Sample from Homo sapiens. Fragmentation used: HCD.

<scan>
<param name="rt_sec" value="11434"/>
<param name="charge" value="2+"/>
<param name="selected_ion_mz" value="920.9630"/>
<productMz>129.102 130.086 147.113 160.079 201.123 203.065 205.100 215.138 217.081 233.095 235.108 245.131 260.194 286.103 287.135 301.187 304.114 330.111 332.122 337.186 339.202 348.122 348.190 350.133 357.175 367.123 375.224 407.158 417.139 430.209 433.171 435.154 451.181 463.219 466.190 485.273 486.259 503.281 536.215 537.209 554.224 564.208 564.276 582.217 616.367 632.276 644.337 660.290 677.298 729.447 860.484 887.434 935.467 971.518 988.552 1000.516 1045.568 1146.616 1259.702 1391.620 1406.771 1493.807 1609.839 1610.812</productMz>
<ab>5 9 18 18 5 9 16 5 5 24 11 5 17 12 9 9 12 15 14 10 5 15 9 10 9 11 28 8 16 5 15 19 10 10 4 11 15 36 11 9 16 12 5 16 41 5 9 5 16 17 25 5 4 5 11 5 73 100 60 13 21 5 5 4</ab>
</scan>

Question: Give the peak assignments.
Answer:
| m/z | ion |
|---|---|
| 147.11 | y1 +K |
| 260.19 | y2 +L |
| 375.22 | y3 +D |
| 503.28 | y4 +Q |
| 616.37 | y5 +L |
| 729.45 | y6 +L |
| 860.48 | y7 +M |
| 988.55 | y8 +Q |
| 1045.57 | y9 +G |
| 1146.62 | y10 +T |
| 1259.70 | y11 +L |
| 1406.77 | y12 +F |
| 1493.81 | y13 +S |
| 233.10 | b2 +MT |
| 348.12 | b3 +D |
| 435.15 | b4 +S |
| 582.22 | b5 +F |
| 129.10 | y1-H2O |
| 130.09 | y1-NH3 |
| 485.27 | y4-H2O |
| 486.26 | y4-NH3 |
| 971.52 | y8-NH3 |
| 330.11 | b3-H2O |
| 417.14 | b4-H2O |
| 564.21 | b5-H2O |
| 677.30 | b6-H2O |
| 205.10 | a2 |
| 407.16 | a4 |
| 554.22 | a5 |
| 203.07 | internal-DS |
| 215.14 | internal-LT |
| 217.08 | internal-TD |
| 235.11 | internal-SF |
| 245.13 | internal-ML |
| 286.10 | internal-TDS-H2O |
| 287.14 | internal-TGQ |
| 304.11 | internal-TDS |
| 332.12 | internal-DSF-H2O |
| 348.19 | internal-SFL |
| 350.13 | internal-DSF |
| 357.18 | internal-LQD |
| 430.21 | internal-GQML |
| 451.18 | internal-TDSF |
| 463.22 | internal-DSFL |

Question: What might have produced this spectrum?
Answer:
1) MTDSFLTGQMLLQDLK [high, 99%]

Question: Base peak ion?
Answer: Identity of m/z 1146.616: y10 - the last 10 residues (TGQMLLQDLK), charge 1+.